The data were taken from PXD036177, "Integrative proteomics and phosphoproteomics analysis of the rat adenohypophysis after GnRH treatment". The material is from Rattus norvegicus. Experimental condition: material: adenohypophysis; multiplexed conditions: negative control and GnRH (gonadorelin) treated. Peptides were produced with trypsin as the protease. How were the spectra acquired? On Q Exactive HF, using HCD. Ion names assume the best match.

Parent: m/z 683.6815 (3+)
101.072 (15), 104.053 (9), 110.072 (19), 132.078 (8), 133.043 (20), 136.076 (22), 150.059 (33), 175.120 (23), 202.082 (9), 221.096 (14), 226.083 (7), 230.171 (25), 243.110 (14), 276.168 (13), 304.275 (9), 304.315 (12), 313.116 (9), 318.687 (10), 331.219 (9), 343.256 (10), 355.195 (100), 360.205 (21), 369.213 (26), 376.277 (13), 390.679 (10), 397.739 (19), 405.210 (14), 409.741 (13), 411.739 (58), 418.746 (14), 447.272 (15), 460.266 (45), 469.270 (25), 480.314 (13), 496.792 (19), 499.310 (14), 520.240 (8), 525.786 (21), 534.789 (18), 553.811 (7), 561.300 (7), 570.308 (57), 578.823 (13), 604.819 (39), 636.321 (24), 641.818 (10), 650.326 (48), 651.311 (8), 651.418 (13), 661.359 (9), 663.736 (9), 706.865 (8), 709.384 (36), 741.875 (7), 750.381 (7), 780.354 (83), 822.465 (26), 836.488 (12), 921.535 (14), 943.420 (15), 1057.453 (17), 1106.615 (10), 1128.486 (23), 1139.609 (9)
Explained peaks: y1 175.12; y2 276.17; y3 405.21; y4 520.24; y6 780.35; y6^2+ 390.68; y7 943.42; y8 1057.45; y9 1128.49; b1 343.26; b2 480.31; b5 709.38; b5^2+ 355.20; b6 822.47; b6^2+ 411.74; b7 921.54; b8^2+ 496.79; b9 1106.62; b9^2+ 553.81; Imm-H 110.07; Imm-Y 136.08; intact tag 230.17
Interpretation: (tmt)-LHGGDLVANYPYDETR, 99%
Modifications: a TMT 6/10/11-plex tag on the N-terminus | Calculated monoisotopic mass: 2048.0166 Da | Mass error: +3.0 ppm | Matched intensity: 45% | Bond coverage: 12 of 15 | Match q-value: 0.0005 | Protein: Carboxypeptidase E (Cpe, P15087) | Organism: Rattus norvegicus | Observed mass: 2048.023 Da